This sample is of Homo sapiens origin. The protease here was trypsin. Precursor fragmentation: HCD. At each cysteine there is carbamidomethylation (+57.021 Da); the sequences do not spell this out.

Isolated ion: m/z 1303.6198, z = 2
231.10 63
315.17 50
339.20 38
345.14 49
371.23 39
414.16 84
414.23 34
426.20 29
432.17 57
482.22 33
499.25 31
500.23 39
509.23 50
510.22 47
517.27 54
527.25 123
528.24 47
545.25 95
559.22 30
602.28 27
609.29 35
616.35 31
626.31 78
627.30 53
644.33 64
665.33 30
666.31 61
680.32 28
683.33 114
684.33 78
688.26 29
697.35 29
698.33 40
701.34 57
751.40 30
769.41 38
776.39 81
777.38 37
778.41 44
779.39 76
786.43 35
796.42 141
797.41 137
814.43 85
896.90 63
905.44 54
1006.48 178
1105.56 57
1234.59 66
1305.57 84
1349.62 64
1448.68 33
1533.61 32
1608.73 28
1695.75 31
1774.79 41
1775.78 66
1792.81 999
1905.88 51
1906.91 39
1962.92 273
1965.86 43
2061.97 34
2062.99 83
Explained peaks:
ion	m/z
y6+	776.39
y7+ +E	905.44
y8+ +T	1006.48
y9+ +V	1105.56
y10+ +E	1234.59
y11+ +D	1349.62
y12+ +V	1448.68
y13+ +C	1608.73
y14+ +S	1695.75
y15+ +P	1792.81
y15++	896.90
y16+ +L	1905.88
y17+ +G	1962.92
y18+ +V	2061.97
b2+ +TE	231.10
b3+ +N	345.14
b4+ +S	432.17
b5+ +L	545.25
b6+ +V	644.33
b7+ +G	701.34
b8+ +L	814.43
y3-H2O+	371.23
y11-H2O++	666.31
y15-H2O+	1774.79
y15-NH3+	1775.78
b4-H2O+	414.16
b5-H2O+	527.25
b6-H2O+	626.31
b6-NH3+	627.30
b7-H2O+	683.33
b7-NH3+	684.33
b8-H2O+	796.42
b8-NH3+	797.41
a8+	786.43
internal NSL	315.17
internal NSLV	414.23
internal PSCVD	559.22
internal PSCVDE	688.26
Match: TENSLVGLPSCVDEVTECNLELK (99%)
Error: -0.0 ppm
Share of listed intensity explained: 77%
Organism: Homo sapiens
Observed mass: 2605.225 Da
Order not fixed by the main ion series: T1-E2, C18-K23